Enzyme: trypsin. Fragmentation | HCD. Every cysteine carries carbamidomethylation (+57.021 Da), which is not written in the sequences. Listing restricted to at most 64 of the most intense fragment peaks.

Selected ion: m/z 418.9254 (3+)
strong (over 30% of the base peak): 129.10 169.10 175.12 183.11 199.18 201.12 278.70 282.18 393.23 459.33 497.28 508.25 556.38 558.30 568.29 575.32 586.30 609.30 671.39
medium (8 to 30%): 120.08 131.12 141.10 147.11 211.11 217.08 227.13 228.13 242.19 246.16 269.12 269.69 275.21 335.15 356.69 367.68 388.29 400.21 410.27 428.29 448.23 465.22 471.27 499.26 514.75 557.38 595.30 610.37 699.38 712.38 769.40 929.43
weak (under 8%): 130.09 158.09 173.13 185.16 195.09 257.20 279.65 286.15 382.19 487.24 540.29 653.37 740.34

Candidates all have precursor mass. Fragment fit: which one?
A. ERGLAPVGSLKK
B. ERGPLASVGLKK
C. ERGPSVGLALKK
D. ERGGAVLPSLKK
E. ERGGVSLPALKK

E.

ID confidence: 99%
Marked peaks: 586.30 [b6], 568.29 [b6-H2O], 129.10 [y1-H2O], 556.38 [y5], 671.39 [a7], 558.30 [a6], 278.70 [y5++], 282.18 [int LPA], 459.33 [y4], 499.26 [b5], 471.27 [a5], 275.21 [y2], 147.11 [y1], 388.29 [y3], 699.38 [b7], 428.29 [y8++], 410.27 [int PALK], 269.12 [b2-NH3], 286.15 [b2], 130.09 [y1-NH3], 382.19 [b4-H2O], 257.20 [y2-H2O]